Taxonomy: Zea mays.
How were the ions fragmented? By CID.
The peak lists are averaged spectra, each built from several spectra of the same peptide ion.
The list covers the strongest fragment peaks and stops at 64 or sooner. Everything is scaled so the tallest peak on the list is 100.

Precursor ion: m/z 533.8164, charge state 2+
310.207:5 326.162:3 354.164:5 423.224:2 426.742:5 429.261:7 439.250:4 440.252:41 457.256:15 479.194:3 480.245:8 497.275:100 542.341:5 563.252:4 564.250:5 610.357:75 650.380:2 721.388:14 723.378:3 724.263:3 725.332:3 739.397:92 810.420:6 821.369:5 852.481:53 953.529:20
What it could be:
- LTIELGPPAR (99%)
Mods: none
Elemental formula: C48H83N13O14
Calculated mass: 1065.6182 Da
Matched intensity: 90%
Bonds covered: 6 of 9
Peaks accounted for:
310.207 5 b3-18
326.162 3 ?
354.164 5 ?
423.224 2 y4-17
426.742 5 y8^2+
429.261 7 a4
439.250 4 b4-18
440.252 41 y4
457.256 15 b4
479.194 3 ?
480.245 8 y5-17
497.275 100 y5
542.341 5 ?
563.252 4 ?
564.250 5 ?
610.357 75 y6
650.380 2 ?
721.388 14 y7-18
723.378 3 ?
724.263 3 ?
725.332 3 ?
739.397 92 y7
810.420 6 ?
821.369 5 ?
852.481 53 y8
953.529 20 y9